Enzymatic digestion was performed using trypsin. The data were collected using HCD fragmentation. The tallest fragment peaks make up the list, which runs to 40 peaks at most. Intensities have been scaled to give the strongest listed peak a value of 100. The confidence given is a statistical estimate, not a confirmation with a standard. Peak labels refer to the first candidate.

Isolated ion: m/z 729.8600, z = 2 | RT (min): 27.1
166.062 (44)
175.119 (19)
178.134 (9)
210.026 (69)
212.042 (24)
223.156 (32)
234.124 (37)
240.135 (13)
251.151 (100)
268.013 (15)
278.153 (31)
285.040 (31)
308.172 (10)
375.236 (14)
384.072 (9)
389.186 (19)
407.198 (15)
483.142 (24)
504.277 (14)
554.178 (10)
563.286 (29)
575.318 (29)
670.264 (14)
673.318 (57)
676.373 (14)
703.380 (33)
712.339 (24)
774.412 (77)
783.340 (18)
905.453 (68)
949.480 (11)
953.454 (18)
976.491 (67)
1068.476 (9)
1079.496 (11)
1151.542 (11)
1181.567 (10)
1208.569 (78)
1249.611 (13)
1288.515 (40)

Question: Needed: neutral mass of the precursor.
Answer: First m/z − 1.00728, then × 2: 1457.705 Da.

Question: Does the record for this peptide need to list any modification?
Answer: Yes, specifically carbamidomethylation on C6.

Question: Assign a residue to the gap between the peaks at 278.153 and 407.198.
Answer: gap=129.045; residue=glutamate (E); residue mass=129.043

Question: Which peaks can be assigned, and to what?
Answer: y2 (278.153), y3 (407.198), y5 (563.286), y6 (676.373), y8 (949.480), y10 (1151.542), y11 (1208.569), y12++ (673.318), b2 (251.151), b3 (308.172), b6 (670.264), b7 (783.340), b9 (953.454), b11 (1181.567), y3-H2O (389.186), a2 (223.156)

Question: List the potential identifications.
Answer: LHGSDC(+57.02)ILGVEMK, probability 99%

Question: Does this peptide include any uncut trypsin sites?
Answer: None present.

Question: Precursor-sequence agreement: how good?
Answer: A theoretical m/z of 729.8576 puts the error at +3.3 ppm.

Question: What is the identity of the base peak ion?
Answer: m/z 251.151: b2, the first 2 residues (LH), charge 1+.